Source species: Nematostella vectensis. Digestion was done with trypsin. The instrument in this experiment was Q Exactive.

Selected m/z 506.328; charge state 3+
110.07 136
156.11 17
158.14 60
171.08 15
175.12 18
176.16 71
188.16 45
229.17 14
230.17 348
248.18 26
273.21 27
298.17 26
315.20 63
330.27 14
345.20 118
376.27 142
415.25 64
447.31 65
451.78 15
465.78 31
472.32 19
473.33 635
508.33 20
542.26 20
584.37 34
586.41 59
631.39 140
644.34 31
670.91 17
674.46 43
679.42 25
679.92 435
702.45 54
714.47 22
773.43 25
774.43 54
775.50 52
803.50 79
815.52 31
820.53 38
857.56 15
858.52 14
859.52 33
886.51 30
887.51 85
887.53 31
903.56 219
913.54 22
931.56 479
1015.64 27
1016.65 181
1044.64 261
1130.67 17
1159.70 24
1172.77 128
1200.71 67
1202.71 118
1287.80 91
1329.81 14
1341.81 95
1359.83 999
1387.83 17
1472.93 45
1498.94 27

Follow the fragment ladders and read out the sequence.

At charge 3+, a precursor m/z of 506.328 gives a neutral mass of 1515.962 Da.

y series, C-terminal end first, starting from the mass of water plus a proton (19.018):
y1 376.27: +357.25 = K(+229.16)
y2 473.33: +97.06 = P
y3 586.41: +113.08 = L/I
y4 714.47: +128.06 = Q
y5 815.52: +101.05 = T
y6 1172.77: +357.25 = K(+229.16)
Subtract the last y ion from the whole peptide (MH+): 344.20 = D with the terminal +229.16

b series, N-terminal residue first, counted from a proton (1.007):
b1 345.20: +344.19 = D with the terminal +229.16
b2 702.45: +357.25 = K(+229.16)
b3 803.50: +101.05 = T
b4 931.56: +128.06 = Q
b5 1044.64: +113.08 = L/I
Last b ion to whole peptide (MH+, less water): 454.32 = a gap (could be K(+229.16) + P, in either order)

The peptide comes out as (tmt)-DK(tmt)TQLPK(tmt), calculated mass 1515.959 Da. The steps do not tell L from I, so the letters chosen there are not shown by the ladders.

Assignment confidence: confident, 99%
Matched peaks:
230.17 cleaved tag
345.20 b_1
376.27 y_1
473.33 y_2
586.41 y_3
674.46 a_2
702.45 b_2
714.47 y_4
775.50 a_3
803.50 b_3
815.52 y_5
903.56 a_4
913.54 b_4-18
931.56 b_4
1016.65 a_5
1044.64 b_5
1172.77 y_6